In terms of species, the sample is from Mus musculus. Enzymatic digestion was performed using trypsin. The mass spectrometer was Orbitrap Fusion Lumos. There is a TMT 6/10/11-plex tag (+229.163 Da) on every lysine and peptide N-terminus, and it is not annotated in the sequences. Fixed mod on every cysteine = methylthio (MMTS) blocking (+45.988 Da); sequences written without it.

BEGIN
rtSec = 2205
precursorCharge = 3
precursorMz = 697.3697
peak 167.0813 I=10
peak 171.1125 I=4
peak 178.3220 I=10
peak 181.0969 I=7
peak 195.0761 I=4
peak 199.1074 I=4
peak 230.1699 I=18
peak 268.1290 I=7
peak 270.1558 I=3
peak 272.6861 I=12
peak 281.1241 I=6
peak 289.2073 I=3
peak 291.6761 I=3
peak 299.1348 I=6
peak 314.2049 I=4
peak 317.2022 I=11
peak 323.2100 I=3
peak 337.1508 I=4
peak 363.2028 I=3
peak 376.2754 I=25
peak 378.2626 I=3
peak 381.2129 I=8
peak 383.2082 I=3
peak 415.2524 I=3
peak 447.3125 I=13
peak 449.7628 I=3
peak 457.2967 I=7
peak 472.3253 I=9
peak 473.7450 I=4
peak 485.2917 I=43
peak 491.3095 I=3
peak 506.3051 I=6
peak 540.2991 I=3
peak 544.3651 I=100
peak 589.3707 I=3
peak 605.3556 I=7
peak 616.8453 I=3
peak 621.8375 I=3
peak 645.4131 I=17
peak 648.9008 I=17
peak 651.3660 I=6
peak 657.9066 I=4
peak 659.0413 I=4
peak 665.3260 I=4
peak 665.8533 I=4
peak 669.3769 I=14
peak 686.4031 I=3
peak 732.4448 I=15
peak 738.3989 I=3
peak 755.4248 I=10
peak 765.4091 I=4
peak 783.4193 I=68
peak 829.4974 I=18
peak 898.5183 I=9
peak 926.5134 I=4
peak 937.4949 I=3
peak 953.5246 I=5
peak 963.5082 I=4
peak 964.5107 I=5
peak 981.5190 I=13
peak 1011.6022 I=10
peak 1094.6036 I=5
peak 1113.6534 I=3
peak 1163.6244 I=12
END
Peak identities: 376.2754: y1 | 447.3125: y2 | 544.3651: y3 | 272.6861: y3++ | 645.4131: y4 | 323.2100: y4++ | 732.4448: y5 | 829.4974: y6 | 415.2524: y6++ | 317.2022: b1 | 485.2917: b3 | 669.3769: b5 | 783.4193: b6 | 981.5190: b8 | 1094.6036: b9 | 314.2049: y4-H2O++ | 898.5183: y7-H3PO4 | 449.7628: y7-H3PO4++ | 1011.6022: y8-H3PO4 | 506.3051: y8-H3PO4++ | 605.3556: y10-H3PO4++ | 651.3660: b5-H2O | 765.4091: b6-H2O | 963.5082: b8-H2O | 1163.6244: b10-H3PO4 | 289.2073: a1 | 457.2967: a3 | 755.4248: a6 | 953.5246: a8 | 171.1125: int(PT-CO) | 181.0969: int(PT-H2O) | 199.1074: int(PT) | 281.1241: int(PSN-H2O) | 299.1348: int(PSN) | 230.1699: whole tag | 964.5107: b8-H2O 13C
Sequence: SPAPSNPTLS[+79.9663]PSTPAK
Est. probability: 0.99
Other candidates: none found
Molecular formula: C83[13C]8H151N20[15N]2O31P | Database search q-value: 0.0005 | Protein's organism: Mus musculus | Measured neutral mass: 2089.087 Da